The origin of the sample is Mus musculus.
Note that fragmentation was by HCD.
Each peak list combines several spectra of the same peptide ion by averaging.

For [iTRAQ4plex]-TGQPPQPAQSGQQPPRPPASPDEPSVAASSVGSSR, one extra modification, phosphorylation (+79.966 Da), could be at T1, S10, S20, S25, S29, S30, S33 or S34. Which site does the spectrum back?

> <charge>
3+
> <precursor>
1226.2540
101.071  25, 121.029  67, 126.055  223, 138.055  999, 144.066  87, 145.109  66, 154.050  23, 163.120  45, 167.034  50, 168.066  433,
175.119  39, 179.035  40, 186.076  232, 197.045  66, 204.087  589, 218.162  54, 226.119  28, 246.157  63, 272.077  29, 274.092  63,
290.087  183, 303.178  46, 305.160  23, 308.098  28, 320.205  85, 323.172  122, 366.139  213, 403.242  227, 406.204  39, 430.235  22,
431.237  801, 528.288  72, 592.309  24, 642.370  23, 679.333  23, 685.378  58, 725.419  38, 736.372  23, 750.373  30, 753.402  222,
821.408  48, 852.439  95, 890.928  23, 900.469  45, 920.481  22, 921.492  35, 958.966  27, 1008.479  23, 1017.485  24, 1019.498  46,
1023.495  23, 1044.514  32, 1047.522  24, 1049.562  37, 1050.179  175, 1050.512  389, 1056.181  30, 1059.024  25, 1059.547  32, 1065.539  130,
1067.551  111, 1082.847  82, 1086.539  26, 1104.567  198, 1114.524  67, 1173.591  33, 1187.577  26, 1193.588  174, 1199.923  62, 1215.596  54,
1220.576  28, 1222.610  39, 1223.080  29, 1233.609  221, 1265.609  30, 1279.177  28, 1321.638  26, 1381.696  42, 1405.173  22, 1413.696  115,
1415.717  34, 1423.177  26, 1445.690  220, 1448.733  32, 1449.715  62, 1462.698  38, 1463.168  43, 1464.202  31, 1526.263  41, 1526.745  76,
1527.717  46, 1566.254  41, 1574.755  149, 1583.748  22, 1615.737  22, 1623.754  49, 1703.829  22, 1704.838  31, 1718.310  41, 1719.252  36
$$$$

The modification must be on S20, not on S25, to fit y12 at 1104.567 and y15 at 1445.690. y9 at 821.408, y12 at 1104.567 and y15 at 1445.690 can be explained by S20 but not by S29. Judged by b16^2 at 900.469, y22^2 at 1114.524 and b13 at 1449.715, the fit is to S20 and not to S10. The site turns out to be S20: [iTRAQ4plex]-TGQPPQPAQSGQQPPRPPAS[Phospho]PDEPSVAASSVGSSR.

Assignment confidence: 0.99
What each peak is: 431.237 -> b3 | 403.242 -> a3 | 753.402 -> b6 | 1233.609 -> y13 | 1445.690 -> y15 | 1104.567 -> y12 | 1193.588 -> b11 | 1574.755 -> y32-H3PO4^2 | 1065.539 -> y22-H3PO4^2 | 323.172 -> internal-QPP | 1413.696 -> y29-H3PO4^2 | 1067.551 -> b20-H3PO4^2 | 1082.847 -> y32^3 | 1526.745 -> y30^2 | 528.288 -> b4 | 1114.524 -> y22^2 | 145.109 -> intact tag | 246.157 -> b1 | 1449.715 -> b13 | 1215.596 -> y13-H2O | 218.162 -> a1 | 1623.754 -> y32^2 | 821.408 -> y9 | 303.178 -> b2 | 900.469 -> b16^2 | 1566.254 -> y31-H2O^2 | 1526.263 -> y31-H3PO4^2 | 175.119 -> y1 | 406.204 -> y4 | 1462.698 -> y29^2 | 1049.562 -> b9 | 921.492 -> b8 | 1173.591 -> b22-H3PO4^2 | 1464.202 -> b27^2 | 750.373 -> y8 | 1265.609 -> y26-H3PO4^2 | 226.119 -> internal-QP | 1220.576 -> precursor-NH3^3 | 1086.539 -> y12-H2O | 1321.638 -> b12 | 101.071 -> Q immonium | 592.309 -> y6 | 1017.485 -> y20^2 | 1008.479 -> y20-H2O^2 | 679.333 -> y7 | 736.372 -> b6-NH3 | 920.481 -> y10 | 1405.173 -> y28-H2O^2